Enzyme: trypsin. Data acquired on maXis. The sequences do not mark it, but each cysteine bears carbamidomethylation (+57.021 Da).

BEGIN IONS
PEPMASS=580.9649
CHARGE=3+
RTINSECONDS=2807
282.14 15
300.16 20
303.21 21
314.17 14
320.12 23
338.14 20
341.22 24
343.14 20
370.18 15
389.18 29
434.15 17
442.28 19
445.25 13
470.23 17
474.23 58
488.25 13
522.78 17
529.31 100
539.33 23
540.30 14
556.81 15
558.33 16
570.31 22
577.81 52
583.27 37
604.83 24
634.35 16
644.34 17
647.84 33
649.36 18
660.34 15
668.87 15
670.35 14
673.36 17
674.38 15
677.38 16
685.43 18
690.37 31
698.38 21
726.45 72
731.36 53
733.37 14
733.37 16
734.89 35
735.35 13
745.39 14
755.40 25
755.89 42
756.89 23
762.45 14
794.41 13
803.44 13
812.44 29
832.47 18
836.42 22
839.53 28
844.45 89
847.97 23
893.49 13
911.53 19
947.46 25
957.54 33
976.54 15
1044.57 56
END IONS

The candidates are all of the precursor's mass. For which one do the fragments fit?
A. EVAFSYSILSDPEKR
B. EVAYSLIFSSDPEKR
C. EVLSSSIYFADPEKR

The answer is A. How many b and y ions does each candidate match? 11 for A, 6 for B and 4 for C.

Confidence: secure, 99%
Fragment matches: 529.31 is y4; 844.45 is y7; 1044.57 is y9; 731.36 is y6; 957.54 is y8; 647.84 is y11^2; 320.12 is internal SYS-18; 756.89 is y13^2; 303.21 is y2; 300.16 is b3; 338.14 is internal SYS; 644.34 is y5; 522.78 is y9^2; 282.14 is b3-18